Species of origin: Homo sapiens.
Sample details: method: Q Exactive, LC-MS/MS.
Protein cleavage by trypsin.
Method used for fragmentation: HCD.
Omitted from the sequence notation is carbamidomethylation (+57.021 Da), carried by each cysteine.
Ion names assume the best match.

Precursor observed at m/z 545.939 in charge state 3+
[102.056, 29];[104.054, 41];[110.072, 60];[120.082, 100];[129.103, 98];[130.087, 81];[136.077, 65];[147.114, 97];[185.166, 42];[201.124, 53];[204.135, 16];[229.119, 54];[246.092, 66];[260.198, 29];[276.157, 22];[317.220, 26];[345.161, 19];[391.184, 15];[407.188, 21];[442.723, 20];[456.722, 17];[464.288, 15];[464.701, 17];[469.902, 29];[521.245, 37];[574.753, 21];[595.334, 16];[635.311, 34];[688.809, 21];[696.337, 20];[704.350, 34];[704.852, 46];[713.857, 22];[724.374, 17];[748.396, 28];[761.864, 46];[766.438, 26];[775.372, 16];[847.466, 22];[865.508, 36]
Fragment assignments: 147.114 is y1; 260.198 is y2; 317.220 is y3; 464.288 is y4; 595.334 is y5; 724.374 is y6; 704.350 is y11²⁺; 469.902 is y11³⁺; 761.864 is y12²⁺; 229.119 is b2; 775.372 is b6; 456.722 is b7²⁺; 521.245 is b8²⁺; 688.809 is b11²⁺; 129.103 is y1-H2O; 130.087 is y1-NH3; 201.124 is a2; 102.056 is imm E; 104.054 is imm M; 110.072 is imm H; 120.082 is imm F; 704.852 is y11²⁺ 13C
Ranked matches:
  IN[Deamidated]QRFDHEMFGLK (98%)
Mods: deamidation on N2
Formula: C73H110N20O21S
Theoretical neutral mass: 1634.7875 Da
Species: Homo sapiens
Neutral mass: 1634.795 Da
Residues whose order the peaks leave open: Q3-D6